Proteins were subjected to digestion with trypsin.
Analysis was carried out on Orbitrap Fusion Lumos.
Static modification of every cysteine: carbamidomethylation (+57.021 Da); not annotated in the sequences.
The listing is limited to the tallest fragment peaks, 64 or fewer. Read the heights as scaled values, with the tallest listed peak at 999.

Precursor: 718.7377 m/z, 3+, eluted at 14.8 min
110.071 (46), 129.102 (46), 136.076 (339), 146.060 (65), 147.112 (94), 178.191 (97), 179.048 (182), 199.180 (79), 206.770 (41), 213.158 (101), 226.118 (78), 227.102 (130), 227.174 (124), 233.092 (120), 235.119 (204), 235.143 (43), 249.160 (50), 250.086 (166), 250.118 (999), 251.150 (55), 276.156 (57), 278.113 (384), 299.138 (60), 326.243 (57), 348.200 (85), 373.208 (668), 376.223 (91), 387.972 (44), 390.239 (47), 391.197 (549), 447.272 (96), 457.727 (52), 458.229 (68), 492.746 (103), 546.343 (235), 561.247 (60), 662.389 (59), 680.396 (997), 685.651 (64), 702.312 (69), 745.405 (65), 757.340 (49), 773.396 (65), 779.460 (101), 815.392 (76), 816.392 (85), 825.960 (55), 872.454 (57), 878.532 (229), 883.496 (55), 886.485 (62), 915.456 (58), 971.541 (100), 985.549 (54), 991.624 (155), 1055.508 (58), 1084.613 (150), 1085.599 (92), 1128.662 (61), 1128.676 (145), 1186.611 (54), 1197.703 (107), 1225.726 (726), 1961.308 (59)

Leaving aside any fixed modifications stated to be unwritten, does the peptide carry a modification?
No.

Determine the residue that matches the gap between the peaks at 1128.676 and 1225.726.
Between the peaks lies a gap of 97.050, matching proline (P), for which the residue mass is 97.053.

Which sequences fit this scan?
NYLLVYYPHIVVPPLPEK
P(correct): 99%
Other possibilities: -

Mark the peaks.
110.07 = H immonium, 129.10 = y1-H2O+, 136.08 = Y immonium, 147.11 = y1+, 199.18 = internal LL-CO, 213.16 = internal LV, 227.10 = internal PE, 227.17 = internal LL, 235.12 = internal PH, 250.12 = a2+, 251.15 = internal HI, 276.16 = y2+, 278.11 = b2+, 326.24 = internal LLV, 348.20 = internal PHI, 373.21 = y3+, 376.22 = internal LVY, 390.24 = y7++, 391.20 = b3+, 447.27 = internal PHIV, 561.25 = internal YYPH, 662.39 = y6-H2O+, 680.40 = y6+, 779.46 = y7+, 825.96 = y14++, 878.53 = y8+, 991.62 = y9+, 1128.68 = y10+, 1225.73 = y11+

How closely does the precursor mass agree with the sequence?
Calculated m/z: 718.7381; error: -0.6 ppm.

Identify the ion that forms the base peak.
Ion: a2+. m/z: 250.118. Corresponds to the first 2 residues (NY), charge 1+, minus CO.

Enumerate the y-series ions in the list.
y1, y2, y3, y6, y7, y8, y9, y10, y11 and y14.

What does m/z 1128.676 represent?
m/z 1128.676, ion y10+, the last 10 residues (HIVVPPLPEK), charge 1+.